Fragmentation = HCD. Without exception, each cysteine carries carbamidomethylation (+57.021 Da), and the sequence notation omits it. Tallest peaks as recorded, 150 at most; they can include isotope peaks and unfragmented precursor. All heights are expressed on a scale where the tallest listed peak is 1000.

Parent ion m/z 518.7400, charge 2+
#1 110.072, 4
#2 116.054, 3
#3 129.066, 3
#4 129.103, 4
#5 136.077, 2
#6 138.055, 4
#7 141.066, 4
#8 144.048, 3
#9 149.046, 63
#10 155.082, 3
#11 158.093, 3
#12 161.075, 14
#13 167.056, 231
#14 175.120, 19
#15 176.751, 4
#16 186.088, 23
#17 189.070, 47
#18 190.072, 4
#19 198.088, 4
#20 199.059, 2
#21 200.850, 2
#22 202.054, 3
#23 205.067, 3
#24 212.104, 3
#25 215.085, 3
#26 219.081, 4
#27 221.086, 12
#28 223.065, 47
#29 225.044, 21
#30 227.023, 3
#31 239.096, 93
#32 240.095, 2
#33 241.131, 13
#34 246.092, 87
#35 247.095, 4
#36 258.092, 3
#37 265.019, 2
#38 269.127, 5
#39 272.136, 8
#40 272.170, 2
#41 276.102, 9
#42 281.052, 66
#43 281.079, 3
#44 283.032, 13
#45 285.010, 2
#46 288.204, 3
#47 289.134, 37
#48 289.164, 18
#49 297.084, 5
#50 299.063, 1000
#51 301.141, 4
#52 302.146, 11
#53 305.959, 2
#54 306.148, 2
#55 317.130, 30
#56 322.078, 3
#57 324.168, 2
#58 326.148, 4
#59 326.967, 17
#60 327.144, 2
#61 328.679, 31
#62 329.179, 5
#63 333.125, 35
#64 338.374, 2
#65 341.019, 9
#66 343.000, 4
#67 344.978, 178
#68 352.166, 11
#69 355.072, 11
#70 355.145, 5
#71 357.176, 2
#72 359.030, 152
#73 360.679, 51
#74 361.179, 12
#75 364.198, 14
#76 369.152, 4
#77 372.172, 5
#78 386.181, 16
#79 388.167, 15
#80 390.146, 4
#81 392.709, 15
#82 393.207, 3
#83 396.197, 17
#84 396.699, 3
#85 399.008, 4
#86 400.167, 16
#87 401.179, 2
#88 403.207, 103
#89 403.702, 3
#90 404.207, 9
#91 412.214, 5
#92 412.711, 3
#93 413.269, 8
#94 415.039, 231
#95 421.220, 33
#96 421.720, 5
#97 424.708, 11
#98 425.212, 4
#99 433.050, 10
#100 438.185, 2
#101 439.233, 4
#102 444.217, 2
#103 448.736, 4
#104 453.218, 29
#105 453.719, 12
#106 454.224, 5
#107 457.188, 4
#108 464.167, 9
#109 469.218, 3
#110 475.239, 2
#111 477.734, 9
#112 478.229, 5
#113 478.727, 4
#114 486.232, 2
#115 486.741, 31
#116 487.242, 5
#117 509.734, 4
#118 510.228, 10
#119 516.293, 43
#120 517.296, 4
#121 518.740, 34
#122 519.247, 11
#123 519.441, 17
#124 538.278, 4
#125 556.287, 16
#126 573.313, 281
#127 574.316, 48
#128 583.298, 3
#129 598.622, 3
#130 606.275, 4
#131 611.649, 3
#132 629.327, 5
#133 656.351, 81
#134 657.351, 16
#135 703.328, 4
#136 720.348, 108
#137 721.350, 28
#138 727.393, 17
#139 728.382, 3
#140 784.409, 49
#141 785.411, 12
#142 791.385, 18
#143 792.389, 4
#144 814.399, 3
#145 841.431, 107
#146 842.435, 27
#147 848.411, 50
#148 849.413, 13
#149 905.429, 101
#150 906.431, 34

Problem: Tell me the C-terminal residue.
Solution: R, arginine.

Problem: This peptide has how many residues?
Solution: Length: 10 residues.

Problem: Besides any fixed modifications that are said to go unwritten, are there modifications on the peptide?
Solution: Yes, this peptide carries oxidation on M5.

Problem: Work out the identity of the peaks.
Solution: 158.093 [y1-NH3], 161.075 [a2], 175.120 [y1], 186.088 [internal GGA], 189.070 [b2], 190.072 [b2+i], 246.092 [b3], 247.095 [b3+i], 272.136 [y2-NH3], 276.102 [internal GAM[Oxidation]], 289.134 [a4], 289.164 [y2], 317.130 [b4], 328.679 [y6-CH4SO^2], 329.179 [y6-CH4SO^2+i], 333.125 [internal GGAM[Oxidation]], 352.166 [y6-NH3^2], 360.679 [y6^2], 361.179 [y6^2+i], 364.198 [y7-CH4SO^2], 386.181 [y3-NH3], 392.709 [y8-CH4SO^2], 393.207 [y8-CH4SO^2+i], 396.197 [y7^2], 396.699 [y7^2+i], 400.167 [b5-CH4SO], 403.207 [y3], 404.207 [y3+i], 421.220 [y9-CH4SO^2], 421.720 [y9-CH4SO^2+i], 424.708 [y8^2], 425.212 [y8^2+i], 453.218 [y9^2], 453.719 [y9^2+i], 454.224 [y9^2+2i], 457.188 [b6-CH4SO], 464.167 [b5], 486.741 [prec-CH4SO^2], 487.242 [prec-CH4SO^2+i], 509.734 [prec-H2O^2], 510.228 [prec-NH3^2], 516.293 [y4], 517.296 [y4+i], 518.740 [prec^2], 556.287 [y5-NH3], 573.313 [y5], 574.316 [y5+i], 656.351 [y6-CH4SO], 657.351 [y6-CH4SO+i], 703.328 [y6-NH3], 720.348 [y6], 721.350 [y6+i], 727.393 [y7-CH4SO], 784.409 [y8-CH4SO], 785.411 [y8-CH4SO+i], 791.385 [y7], 792.389 [y7+i], 841.431 [y9-CH4SO], 842.435 [y9-CH4SO+i], 848.411 [y8], 849.413 [y8+i], 905.429 [y9], 906.431 [y9+i]

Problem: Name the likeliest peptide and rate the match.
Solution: MGGAM[Oxidation]GINNR, 99%

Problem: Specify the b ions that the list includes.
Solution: b2, b3, b4 and b5.